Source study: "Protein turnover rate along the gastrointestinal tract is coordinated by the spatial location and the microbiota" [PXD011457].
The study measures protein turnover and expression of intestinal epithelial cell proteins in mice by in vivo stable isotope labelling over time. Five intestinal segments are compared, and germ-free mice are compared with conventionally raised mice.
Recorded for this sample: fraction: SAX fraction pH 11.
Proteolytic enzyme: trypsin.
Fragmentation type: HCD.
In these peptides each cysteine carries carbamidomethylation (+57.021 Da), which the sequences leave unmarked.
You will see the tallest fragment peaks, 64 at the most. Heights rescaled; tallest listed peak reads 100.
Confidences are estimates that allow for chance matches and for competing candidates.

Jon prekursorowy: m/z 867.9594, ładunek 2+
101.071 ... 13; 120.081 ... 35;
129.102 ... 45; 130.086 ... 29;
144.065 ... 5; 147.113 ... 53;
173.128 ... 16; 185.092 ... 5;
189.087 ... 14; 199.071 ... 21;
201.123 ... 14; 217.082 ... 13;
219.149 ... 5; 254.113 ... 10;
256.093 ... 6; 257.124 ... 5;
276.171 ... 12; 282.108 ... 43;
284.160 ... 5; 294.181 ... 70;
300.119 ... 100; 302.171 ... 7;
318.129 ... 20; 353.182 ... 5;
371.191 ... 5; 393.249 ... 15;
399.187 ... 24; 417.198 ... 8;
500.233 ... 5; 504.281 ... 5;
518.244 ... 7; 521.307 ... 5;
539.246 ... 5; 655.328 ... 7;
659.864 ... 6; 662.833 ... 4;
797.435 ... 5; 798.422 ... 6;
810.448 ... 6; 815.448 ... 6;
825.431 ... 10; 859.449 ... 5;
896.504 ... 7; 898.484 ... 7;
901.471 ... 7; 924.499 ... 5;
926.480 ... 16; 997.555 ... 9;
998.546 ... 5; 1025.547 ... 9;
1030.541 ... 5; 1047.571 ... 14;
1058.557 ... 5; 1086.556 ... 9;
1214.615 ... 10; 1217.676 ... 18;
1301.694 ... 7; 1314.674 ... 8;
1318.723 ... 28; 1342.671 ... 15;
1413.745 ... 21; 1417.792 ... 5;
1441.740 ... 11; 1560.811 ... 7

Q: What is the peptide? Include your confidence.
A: DTTVTGLGRGQQQVFK
Match confidence: 0.99

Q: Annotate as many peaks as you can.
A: 300.12 b3-H2O; 294.18 y2; 147.11 y1; 129.10 y1-H2O; 120.08 immonium F; 130.09 y1-NH3; 1318.72 y12; 399.19 b4-H2O; 1413.75 a14; 199.07 b2-H2O; 318.13 b3; 1217.68 y11; 173.13 int. TV-CO; 393.25 y3; 1342.67 b13; 201.12 int. TV; 189.09 a2; 1047.57 y9; 217.08 b2; 101.07 immonium Q; 276.17 y2-H2O; 1441.74 b14; 1214.62 b12; 1086.56 b11; 1314.67 a13; 417.20 b4; 518.24 b5; 901.47 b9; 302.17 int. TTV; 1301.69 y12-NH3; 659.86 y12++; 810.45 y15++; 284.16 int. TTV-H2O; 504.28 y4-NH3; 1030.54 y9-NH3; 1058.56 a11; 859.45 prec-NH3++; 1417.79 y13; 257.12 int. QQ; 521.31 y4; 500.23 b5-H2O; 662.83 b13-H2O++